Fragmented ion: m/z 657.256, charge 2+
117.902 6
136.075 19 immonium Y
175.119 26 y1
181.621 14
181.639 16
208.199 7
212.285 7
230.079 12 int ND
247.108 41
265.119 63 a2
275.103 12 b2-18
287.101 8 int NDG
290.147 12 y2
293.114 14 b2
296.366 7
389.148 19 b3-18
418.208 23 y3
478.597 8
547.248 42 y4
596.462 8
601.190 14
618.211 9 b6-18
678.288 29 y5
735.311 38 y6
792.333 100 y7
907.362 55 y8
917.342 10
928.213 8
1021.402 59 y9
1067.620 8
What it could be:
- EYNDGGMEQDR | 0.99
Modified residues: none | Formula: C51H76N16O23S | Calculated mass: 1312.4990 Da | Share of listed intensity explained: 78% | Specificity: one end was not made by the enzyme

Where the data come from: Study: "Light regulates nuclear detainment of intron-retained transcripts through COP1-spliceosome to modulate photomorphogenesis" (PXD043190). The specimen is from Arabidopsis thaliana. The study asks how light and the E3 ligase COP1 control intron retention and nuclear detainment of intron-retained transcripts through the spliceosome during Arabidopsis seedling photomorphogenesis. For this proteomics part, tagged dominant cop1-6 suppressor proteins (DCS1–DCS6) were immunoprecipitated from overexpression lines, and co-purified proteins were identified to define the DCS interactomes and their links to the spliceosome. The sample: genotype: DCS1 overexpression (YFP tag); treatment: immunoprecipitation bait DCS1 (YFP tag). Cleavage enzyme: trypsin. How were the spectra acquired? On Orbitrap Fusion, using HCD.